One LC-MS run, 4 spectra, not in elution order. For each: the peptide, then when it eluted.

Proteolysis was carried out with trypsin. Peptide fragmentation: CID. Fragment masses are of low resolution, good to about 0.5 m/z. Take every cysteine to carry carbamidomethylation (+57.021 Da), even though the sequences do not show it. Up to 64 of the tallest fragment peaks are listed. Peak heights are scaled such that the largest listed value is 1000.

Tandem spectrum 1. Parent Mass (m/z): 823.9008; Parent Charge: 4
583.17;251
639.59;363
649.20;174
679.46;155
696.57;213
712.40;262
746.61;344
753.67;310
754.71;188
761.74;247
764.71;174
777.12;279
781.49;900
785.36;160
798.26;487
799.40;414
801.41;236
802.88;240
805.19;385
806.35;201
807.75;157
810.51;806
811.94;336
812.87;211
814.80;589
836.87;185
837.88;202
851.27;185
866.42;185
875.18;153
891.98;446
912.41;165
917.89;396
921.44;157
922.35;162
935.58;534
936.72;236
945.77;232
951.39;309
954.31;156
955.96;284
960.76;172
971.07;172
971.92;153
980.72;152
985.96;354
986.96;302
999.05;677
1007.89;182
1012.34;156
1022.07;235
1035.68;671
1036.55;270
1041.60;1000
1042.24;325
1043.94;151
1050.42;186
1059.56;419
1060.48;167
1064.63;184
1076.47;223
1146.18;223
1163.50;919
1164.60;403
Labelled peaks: 696.57: y11 2+; 891.98: y14 2+ +YID; 935.58: y15 2+ +S; 985.96: y16 2+ +T; 1059.56: y17 2+ +F; 1041.60: y26 3+; 1076.47: b10; 712.40: b13 2+ +VFT; 951.39: b17 2+; 1064.63: b19 2+ +LL; 1146.18: b20 2+ +Y; 999.05: y25 3+ or b18-H2O 2+
Top hit: AVQEIHPGDEVFTSYIDLLYPTEDRNDR (confidence 99%)
RT (min): 79.6

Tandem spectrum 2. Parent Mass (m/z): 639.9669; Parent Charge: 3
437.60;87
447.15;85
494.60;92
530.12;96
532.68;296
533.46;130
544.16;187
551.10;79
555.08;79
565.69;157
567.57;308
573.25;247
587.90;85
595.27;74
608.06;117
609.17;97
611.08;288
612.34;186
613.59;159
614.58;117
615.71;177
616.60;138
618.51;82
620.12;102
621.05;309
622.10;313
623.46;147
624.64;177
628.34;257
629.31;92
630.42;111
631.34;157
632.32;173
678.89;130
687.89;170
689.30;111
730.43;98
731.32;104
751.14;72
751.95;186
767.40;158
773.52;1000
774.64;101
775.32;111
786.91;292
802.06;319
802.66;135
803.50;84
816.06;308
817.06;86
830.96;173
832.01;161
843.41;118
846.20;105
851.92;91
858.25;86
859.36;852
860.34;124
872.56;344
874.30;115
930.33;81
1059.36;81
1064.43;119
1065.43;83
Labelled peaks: 730.43: y6; 874.30: y8 +SG; 630.42: y13 2+; 843.41: b9; 930.33: b10 +S; 687.89: b15 2+; 494.60: b11 2+ or y10 2+; 544.16: y5 or b6-H2O; 678.89: y14 2+ or b15-H2O 2+; 872.56: y18 2+ or b19 2+
Top hit: SSGSRSPSPSGGSGWGSPQR (confidence 99%)
RT (min): 43.7

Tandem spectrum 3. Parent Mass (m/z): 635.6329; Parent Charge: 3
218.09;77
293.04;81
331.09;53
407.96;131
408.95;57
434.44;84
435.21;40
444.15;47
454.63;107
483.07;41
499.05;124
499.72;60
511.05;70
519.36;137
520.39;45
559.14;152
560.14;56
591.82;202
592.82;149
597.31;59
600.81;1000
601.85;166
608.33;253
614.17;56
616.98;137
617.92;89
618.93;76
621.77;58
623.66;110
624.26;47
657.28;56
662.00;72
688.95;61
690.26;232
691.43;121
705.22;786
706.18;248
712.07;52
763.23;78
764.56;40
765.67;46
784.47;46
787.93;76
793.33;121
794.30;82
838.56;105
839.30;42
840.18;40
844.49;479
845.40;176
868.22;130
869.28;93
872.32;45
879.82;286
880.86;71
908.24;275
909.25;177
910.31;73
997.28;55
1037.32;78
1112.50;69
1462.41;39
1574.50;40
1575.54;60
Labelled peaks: 218.09: y2 +AK; 331.09: y3 +I; 444.15: y4 +L; 559.14: y5 +D; 706.18: y6 +M(+15.99); 793.33: y7 +S; 908.24: y8 +D; 454.63: y8 2+; 1037.32: y9 +E; 519.36: y9 2+; 600.81: y10 2+ +Y; 657.28: y11 2+ +I; 705.22: b5; 868.22: b6 +Y; 997.28: b7 +E; 499.05: b7 2+; 1574.50: b12; 844.49: b13 2+ +I; 879.82: b14 2+ +A; 560.14: y5 iso1; 869.28: b6 iso1; 909.25: y8 iso1
Top hit: YWELIYEDSM(+15.99)DLIAK (confidence 90%)
RT (min): 101.2

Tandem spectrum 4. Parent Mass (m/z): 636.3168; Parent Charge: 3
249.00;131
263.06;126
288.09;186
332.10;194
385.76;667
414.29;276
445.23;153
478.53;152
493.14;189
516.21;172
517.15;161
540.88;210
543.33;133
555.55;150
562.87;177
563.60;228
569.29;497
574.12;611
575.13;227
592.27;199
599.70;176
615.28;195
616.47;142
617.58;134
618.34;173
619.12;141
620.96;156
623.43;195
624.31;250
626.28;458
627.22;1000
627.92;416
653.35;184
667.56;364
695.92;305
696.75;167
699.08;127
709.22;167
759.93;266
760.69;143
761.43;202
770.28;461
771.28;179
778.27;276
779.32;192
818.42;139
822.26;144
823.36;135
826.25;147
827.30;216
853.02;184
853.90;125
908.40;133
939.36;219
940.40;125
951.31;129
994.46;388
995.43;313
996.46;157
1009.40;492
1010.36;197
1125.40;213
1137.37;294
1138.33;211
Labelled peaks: 288.09: y2 +IR; 574.12: y5 +GND; 770.28: y7 +PV; 385.76: y7 2+; 827.30: y8 +G; 414.29: y8 2+; 478.53: y9 2+ +E; 543.33: y10 2+ +E; 599.70: y11 2+ +L; 709.22: b6; 822.26: b7 +L; 951.31: b8 +E; 540.88: b9 2+ +E; 1137.37: b10 +G; 569.29: b10 2+; 667.56: b12 2+ +PV; 695.92: b13 2+ +G; 575.13: y5 iso1; 771.28: y7 iso1; 1138.33: b10 iso1
Top hit: FLGNNYLEEGPVGNDIR (confidence 99%)
RT (min): 64.0